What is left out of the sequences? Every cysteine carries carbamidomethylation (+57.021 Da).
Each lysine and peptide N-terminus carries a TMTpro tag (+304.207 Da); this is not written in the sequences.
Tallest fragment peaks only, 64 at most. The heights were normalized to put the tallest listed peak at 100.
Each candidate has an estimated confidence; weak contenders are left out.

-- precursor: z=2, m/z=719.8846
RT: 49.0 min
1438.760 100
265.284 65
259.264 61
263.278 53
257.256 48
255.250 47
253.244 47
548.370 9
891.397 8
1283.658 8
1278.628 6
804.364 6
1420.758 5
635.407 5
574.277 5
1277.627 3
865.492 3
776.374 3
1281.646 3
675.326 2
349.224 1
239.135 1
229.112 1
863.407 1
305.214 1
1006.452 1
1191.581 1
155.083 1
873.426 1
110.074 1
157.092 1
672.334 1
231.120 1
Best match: N[Ammonia-loss]GDTESPK
Certainty: low, 40%
Observed mass: 1437.755 Da
Explained peaks: 548.370 [y2]; 635.407 [y3]; 865.492 [y5]; 574.277 [b3]; 675.326 [b4]; 804.364 [b5]; 891.397 [b6]; 776.374 [a5]; 863.407 [a6]; 1438.760 [precursor]; 305.214 [intact tag]

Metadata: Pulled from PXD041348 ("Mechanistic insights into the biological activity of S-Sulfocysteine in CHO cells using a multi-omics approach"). Source organism: Cricetulus griseus. Sample conditions: run type: fraction series; strain: CHO-K1 GS; material: cells; extract: tryptic peptides, high pH reversed-phase fraction; fraction: fraction 1. Proteolytic enzyme: trypsin. These spectra were measured on timsTOF Pro.